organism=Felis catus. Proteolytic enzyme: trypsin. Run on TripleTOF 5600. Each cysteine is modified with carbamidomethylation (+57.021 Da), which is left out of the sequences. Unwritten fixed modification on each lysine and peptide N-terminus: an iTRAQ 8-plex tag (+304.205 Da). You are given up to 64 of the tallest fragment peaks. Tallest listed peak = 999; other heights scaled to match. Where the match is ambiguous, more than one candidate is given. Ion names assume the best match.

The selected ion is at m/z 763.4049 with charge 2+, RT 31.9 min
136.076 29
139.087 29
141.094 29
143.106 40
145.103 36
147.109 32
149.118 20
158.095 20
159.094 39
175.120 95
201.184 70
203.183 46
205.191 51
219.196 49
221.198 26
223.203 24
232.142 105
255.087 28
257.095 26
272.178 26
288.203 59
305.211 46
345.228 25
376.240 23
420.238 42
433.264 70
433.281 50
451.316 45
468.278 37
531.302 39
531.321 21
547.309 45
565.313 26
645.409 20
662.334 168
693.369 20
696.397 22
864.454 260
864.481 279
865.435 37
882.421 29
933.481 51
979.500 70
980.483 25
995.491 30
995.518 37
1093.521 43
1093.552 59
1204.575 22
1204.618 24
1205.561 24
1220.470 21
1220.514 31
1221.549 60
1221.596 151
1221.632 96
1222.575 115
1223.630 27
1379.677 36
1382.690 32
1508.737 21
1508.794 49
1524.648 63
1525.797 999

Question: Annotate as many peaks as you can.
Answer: y_1 = 175.120, y_2 = 288.203, y_3 = 345.228, y_7 = 864.481, b_3 = 662.334, b_5 = 882.421, y_1-NH3 = 158.095, b_8-NH3 = 1221.596, imm. Y = 136.076, imm. W = 159.094

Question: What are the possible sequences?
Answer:
1. ENNGYWIGLR [95%]

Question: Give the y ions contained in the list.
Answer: y1, y2, y3 and y7.

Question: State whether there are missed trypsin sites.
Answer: No.

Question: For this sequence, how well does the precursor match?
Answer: That is an error of -2.6 ppm, since the calculated m/z is 763.4069.